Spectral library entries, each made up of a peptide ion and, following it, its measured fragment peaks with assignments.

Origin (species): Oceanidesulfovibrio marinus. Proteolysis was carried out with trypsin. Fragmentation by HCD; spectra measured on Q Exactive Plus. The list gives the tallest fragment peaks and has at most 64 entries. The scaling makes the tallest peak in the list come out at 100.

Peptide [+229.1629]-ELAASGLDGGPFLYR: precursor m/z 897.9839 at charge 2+
110.07 (2),
136.08 (4) "immonium Y",
157.11 (2) "y1-H2O",
158.09 (3) "y1-NH3",
173.15 (3),
175.12 (34) "y1",
175.16 (2),
176.16 (4),
217.13 (10) "PF-CO internal",
224.49 (5),
224.50 (4),
224.61 (4),
224.63 (3),
230.17 (37) "whole tag",
245.13 (2) "PF internal",
248.18 (3),
273.21 (3),
301.67 (3),
321.16 (7) "y2-NH3",
331.22 (16) "a1",
338.18 (7) "y2",
358.21 (3) "PFL internal",
359.21 (62) "b1",
376.27 (4),
434.24 (5) "y3-NH3",
444.30 (10) "a2",
451.27 (3) "y3",
472.30 (41) "b2",
473.33 (3),
515.34 (4) "a3",
543.33 (42) "b3",
550.79 (5),
586.38 (3) "a4",
590.31 (2),
596.36 (3) "b4-H2O",
599.32 (3),
614.37 (32) "b4",
695.39 (2) "y5",
701.40 (15) "b5",
752.41 (3) "y6",
758.42 (7) "b6",
792.40 (3) "y7-NH3",
809.43 (100) "y7",
859.01 (3),
871.51 (7) "b7",
876.97 (2),
888.98 (12) "parent-H2O 2+",
924.46 (7) "y8",
986.54 (57) "b8",
1037.54 (3) "y9",
1043.55 (5) "b9",
1094.56 (11) "y10",
1100.58 (15) "b10",
1181.59 (18) "y11",
1252.63 (19) "y12",
1323.67 (16) "y13",
1344.69 (5) "b12",
1436.75 (16) "y14",
1457.78 (4) "b13",
1565.80 (4),
1620.84 (4) "b14",
1636.83 (10),
1637.84 (14),
1640.84 (16)
Confidence: confident

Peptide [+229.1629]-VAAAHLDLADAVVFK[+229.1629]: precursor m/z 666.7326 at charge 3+
110.07 (25) "immonium H",
120.08 (2) "immonium F",
136.08 (2),
149.04 (1),
171.15 (1),
175.12 (2),
220.10 (1),
220.11 (1),
229.12 (2) "LD internal",
230.17 (8) "whole tag",
239.09 (2),
242.09 (1),
248.18 (3),
260.10 (1),
300.15 (2) "DLA internal",
326.21 (5),
329.24 (2) "b1",
339.71 (2),
340.21 (42) "b5 2+",
341.02 (1),
355.07 (3),
359.03 (11),
366.18 (2) "HLD internal",
373.19 (1),
376.28 (23) "y1",
382.75 (2),
396.75 (12) "b6 2+",
400.28 (1) "b2",
405.26 (1),
415.18 (1) "DLAD internal",
428.21 (2),
429.09 (3),
445.26 (1) "b7-H2O 2+",
447.31 (1),
453.76 (4),
454.26 (100) "b7 2+",
471.31 (5) "b3",
496.81 (11),
498.28 (1),
510.81 (26) "b8 2+",
522.34 (1),
523.34 (42) "y2",
537.32 (2) "b9-H2O 2+",
542.35 (26) "b4",
546.32 (15) "b9 2+",
594.83 (3) "b10-H2O 2+",
603.33 (1),
603.84 (60) "b10 2+",
621.41 (1),
622.41 (44) "y3",
625.36 (3),
630.35 (2) "b11-H2O 2+",
638.86 (1),
639.36 (31) "b11 2+",
651.41 (2) "a5",
674.89 (1),
679.41 (9) "b5",
688.89 (4) "b12 2+",
721.48 (18) "y4",
792.52 (11) "y5",
907.54 (12) "y6",
978.58 (8) "y7",
1091.66 (2) "y8",
1206.69 (3)
Confidence: confident

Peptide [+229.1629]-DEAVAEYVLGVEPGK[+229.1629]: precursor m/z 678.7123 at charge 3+
102.06 (6) "immonium E",
110.07 (2),
120.08 (2),
136.08 (70) "immonium Y",
143.12 (1) "AV-CO internal",
157.10 (6) "GV internal",
171.11 (3) "AV internal",
175.12 (1),
181.10 (1),
185.16 (1) "VL-CO internal",
201.09 (6) "EA internal",
201.12 (1) "VE-CO internal",
209.09 (5),
213.16 (2) "VL internal",
217.15 (1) "y2 2+",
229.12 (4) "VE internal",
230.17 (8) "whole tag",
235.14 (2) "YV-CO internal",
248.18 (2),
263.14 (2) "YV internal",
265.68 (22) "y3 2+",
270.18 (6) "VLG internal",
286.14 (2) "GVE internal",
296.16 (2),
358.19 (6),
367.23 (4),
371.23 (1),
376.28 (16) "y1",
395.23 (4),
399.22 (3) "LGVE internal",
422.72 (17),
433.30 (16) "y2",
474.24 (1) "b2",
481.24 (2),
489.36 (3),
503.75 (1),
504.25 (25),
529.35 (4),
530.31 (1),
530.35 (100) "y3",
545.27 (4) "b3",
553.78 (19),
604.39 (2),
610.32 (3),
638.83 (1),
641.38 (9) "y4-H2O",
644.34 (13) "b4",
646.38 (2),
659.39 (21) "y4",
715.38 (9) "b5",
758.46 (5) "y5",
815.48 (19) "y6",
843.42 (2),
844.42 (49) "b6",
847.47 (3),
848.48 (3),
928.57 (5) "y7",
960.56 (1),
961.56 (2),
979.49 (2) "a7",
1007.49 (30) "b7",
1106.56 (13) "b8",
1219.64 (2) "b9",
1276.66 (4) "b10"
Confidence: confident

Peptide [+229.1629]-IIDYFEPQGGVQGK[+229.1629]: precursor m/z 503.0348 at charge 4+
101.07 (4) "immonium Q",
102.06 (6) "immonium E",
103.05 (1),
110.07 (2),
115.09 (3),
120.08 (37) "immonium F",
136.08 (13) "immonium Y",
149.04 (22),
167.06 (35),
169.06 (2),
182.08 (1),
186.09 (1),
198.12 (3),
209.09 (1),
217.15 (2) "y2 2+",
221.08 (5),
226.12 (11),
230.17 (5) "whole tag",
239.09 (12),
272.18 (6),
272.67 (3) "y3-NH3 2+",
277.12 (2),
281.05 (14),
281.18 (1) "y3 2+",
283.14 (4) "PQG internal",
297.16 (1),
299.06 (100),
315.26 (1) "a1",
326.96 (1),
337.15 (2),
340.16 (6) "PQGG internal",
341.02 (2),
343.25 (4) "b1",
344.98 (16),
359.03 (20),
376.28 (8) "y1",
394.17 (1),
411.23 (2),
415.04 (43),
432.29 (1),
433.05 (1),
433.30 (24) "y2",
439.23 (3) "PQGGV internal",
442.76 (2),
451.19 (3),
456.26 (1),
456.34 (3) "b2",
482.77 (1),
491.78 (1) "y8-NH3 2+",
500.29 (9) "y8 2+",
544.33 (7) "y3-NH3",
561.36 (10) "y3",
571.36 (21) "b3",
586.34 (1),
660.42 (1) "y4",
699.42 (1),
706.43 (2) "a4",
717.44 (1) "y5",
734.43 (17) "b4",
774.47 (6) "y6",
853.50 (1) "a5",
881.50 (6) "b5",
1010.54 (6) "b6"
Confidence: confident